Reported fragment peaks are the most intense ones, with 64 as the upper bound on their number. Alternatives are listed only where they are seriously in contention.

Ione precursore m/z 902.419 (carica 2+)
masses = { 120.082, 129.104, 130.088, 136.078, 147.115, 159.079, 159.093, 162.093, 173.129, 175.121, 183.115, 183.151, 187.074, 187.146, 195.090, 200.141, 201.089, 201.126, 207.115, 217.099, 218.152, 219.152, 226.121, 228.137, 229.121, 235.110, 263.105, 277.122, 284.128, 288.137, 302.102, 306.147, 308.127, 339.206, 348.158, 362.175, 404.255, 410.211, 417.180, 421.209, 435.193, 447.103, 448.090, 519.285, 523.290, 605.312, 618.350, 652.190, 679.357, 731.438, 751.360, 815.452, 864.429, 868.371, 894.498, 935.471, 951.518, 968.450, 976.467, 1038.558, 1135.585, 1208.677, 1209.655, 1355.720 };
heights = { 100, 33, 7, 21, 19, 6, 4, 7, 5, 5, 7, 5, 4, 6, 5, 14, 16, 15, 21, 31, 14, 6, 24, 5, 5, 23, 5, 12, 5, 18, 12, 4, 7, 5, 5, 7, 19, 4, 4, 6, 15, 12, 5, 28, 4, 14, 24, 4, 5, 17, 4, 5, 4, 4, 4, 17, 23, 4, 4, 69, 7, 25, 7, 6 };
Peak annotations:
147.115,y1+
218.152,y2+
404.255,y4+
519.285,y5+
618.350,y6+
731.438,y7+
894.498,y8+
951.518,y9+
1038.558,y10+
1208.677,y12+
1355.720,y13+
129.104,y1-H2O+
130.088,y1-NH3+
200.141,y2-H2O+
201.126,y2-NH3+
235.110,int(DF-CO)
263.105,int(DF)
308.127,int(SGY)
120.082,F immonium
136.078,Y immonium
ID: [Acetyl]-MC[Carbamidomethyl]DFGISGYLVDSVAK - near certain, 99%
Mods: acetylation on the N-terminus and carbamidomethylation on C2 | Chemical formula: C79H122N18O26S2 | Monoisotopic mass: 1802.8219 Da | Bonds covered: 11 of 15 | Observed mass: 1802.823 Da | Order not shown by the fragments: M1-D3, G5-I6, S13-V14

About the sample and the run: Organism(s): Homo sapiens. The sample was digested using trypsin. Peptides were fragmented with HCD.